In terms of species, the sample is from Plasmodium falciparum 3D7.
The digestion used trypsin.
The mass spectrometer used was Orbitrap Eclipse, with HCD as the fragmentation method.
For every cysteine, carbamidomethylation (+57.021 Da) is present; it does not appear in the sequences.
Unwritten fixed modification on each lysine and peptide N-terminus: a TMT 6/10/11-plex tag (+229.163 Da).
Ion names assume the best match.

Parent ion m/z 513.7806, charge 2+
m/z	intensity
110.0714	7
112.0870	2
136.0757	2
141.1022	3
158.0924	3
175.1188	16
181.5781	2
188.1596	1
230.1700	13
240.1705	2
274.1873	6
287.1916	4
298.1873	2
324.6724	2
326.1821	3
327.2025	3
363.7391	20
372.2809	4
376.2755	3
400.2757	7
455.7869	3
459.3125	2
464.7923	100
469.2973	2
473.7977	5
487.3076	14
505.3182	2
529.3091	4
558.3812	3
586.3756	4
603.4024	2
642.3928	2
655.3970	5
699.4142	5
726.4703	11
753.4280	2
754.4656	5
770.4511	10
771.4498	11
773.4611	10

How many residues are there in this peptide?
A total of 7 residues.

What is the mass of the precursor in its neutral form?
A neutral mass of 1025.547 Da follows from (m/z − 1.00728) × 2.

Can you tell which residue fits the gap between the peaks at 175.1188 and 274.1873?
The two peaks differ by 99.0685; this matches valine (V), residue mass 99.0684.

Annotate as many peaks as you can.
y(1) +R 175.1188
y(2) +V 274.1873
b(1) +G 287.1916
b(2) +I 400.2757
b(3) +S 487.3076
b(4) +V 586.3756
y(1)-NH3 158.0924
y(5)-H3PO4 529.3091
y(6)-H3PO4 642.3928
b(3)-H2O 469.2973
b(5)-H3PO4 655.3970
b(6)-H3PO4 754.4656
a(2) 372.2809
a(3) 459.3125
a(4) 558.3812
p-H3PO4 2+ 464.7923
imm(R-NH3) 112.0870
whole tag 230.1700

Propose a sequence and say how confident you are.
1. GISVS[Phospho]VR - 99%

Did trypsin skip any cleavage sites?
No.

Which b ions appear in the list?
b1, b2, b3 and b4.

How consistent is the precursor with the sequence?
Since the calculated m/z is 513.7810, the error works out to -0.7 ppm.